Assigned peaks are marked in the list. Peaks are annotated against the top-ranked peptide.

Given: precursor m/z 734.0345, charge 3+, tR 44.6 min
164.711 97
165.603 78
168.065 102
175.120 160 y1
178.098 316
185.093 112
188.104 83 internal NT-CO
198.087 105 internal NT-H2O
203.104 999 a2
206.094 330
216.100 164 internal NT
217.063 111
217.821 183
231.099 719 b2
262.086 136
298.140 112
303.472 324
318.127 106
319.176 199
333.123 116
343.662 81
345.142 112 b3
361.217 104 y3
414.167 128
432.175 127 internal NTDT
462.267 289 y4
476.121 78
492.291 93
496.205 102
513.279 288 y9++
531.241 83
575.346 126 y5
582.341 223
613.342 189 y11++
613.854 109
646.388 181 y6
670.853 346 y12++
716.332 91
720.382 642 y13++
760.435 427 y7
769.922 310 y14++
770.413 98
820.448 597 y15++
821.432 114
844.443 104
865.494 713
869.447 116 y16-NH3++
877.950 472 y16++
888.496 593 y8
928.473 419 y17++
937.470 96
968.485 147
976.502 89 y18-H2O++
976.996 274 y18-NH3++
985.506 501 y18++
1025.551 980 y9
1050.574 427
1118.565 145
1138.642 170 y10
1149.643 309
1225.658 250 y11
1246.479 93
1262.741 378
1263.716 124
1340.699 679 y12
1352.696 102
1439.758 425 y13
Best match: TENTDTVVDSIHQNAITSVR
Posterior probability: 99%
Mods: none | Calculated monoisotopic mass: 2199.0768 Da | Precursor error: +2.2 ppm | Matched intensity: 64% | Protein: Actin-related protein 2/3 complex subunit (Arpc1, O97182) | Position in protein: 318-337 | Species: Drosophila melanogaster | Stretches of unproven order: T1-E2, S18-V19

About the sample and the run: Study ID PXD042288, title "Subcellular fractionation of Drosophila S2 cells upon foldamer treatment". The origin of the sample is Drosophila melanogaster. Sample details: material: cultured cells; medium: Schneider's Drosophila medium; time: 48 h. For digestion, trypsin was used. Recorded with HCD fragmentation (instrument: Q Exactive HF).